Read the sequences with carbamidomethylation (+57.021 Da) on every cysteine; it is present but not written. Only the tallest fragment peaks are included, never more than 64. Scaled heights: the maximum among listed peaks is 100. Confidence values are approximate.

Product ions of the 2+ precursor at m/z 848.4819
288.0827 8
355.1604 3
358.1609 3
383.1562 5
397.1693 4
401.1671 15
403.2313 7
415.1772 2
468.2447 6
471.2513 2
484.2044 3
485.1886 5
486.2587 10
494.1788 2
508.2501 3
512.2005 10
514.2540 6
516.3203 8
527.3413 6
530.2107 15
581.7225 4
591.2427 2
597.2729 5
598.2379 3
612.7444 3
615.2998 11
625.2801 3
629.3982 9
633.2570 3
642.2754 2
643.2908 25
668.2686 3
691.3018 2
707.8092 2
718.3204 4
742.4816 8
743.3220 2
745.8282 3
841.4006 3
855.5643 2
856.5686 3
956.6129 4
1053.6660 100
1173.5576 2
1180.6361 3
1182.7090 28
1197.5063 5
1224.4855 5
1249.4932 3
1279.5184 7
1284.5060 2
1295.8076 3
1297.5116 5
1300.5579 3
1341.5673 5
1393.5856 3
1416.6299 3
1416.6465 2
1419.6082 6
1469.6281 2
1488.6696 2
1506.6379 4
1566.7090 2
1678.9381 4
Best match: LGDDLEPTLLLLLDR - near certain
Mods: none; Elemental formula: C76H130N18O25; Calculated mass: 1694.9455 Da; Precursor mass error: +2.2 ppm; Intensity explained: 63%; Cleavages seen: 9 of 14; Protein: Cullin-associated NEDD8-dissociated protein 2 (CAND2, O75155); Residues: 606-620; Residues the ladder does not order: L1-D4, L13-R15
Labelled peaks: 288.0827 internal-GDD | 358.1609 internal-DLE | 383.1562 b4-H2O | 401.1671 b4 | 403.2313 y3 | 486.2587 a5 | 514.2540 b5 | 516.3203 y4 | 527.3413 y9^2+ | 615.2998 a6 | 625.2801 b6-H2O | 629.3982 y5 | 643.2908 b6 | 742.4816 y6 | 841.4006 b8 | 855.5643 y7 | 956.6129 y8 | 1053.6660 y9 | 1180.6361 b11 | 1182.7090 y10 | 1295.8076 y11

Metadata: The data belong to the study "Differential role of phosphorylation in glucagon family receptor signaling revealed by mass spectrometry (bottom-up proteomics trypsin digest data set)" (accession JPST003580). The biological source of the sample is Homo sapiens. The sample: strain: FreeStyle 293-F; material: cells; treatment: glucagon (1-29); dose: 1 µM; time: 10 min. Proteins were proteolysed with trypsin.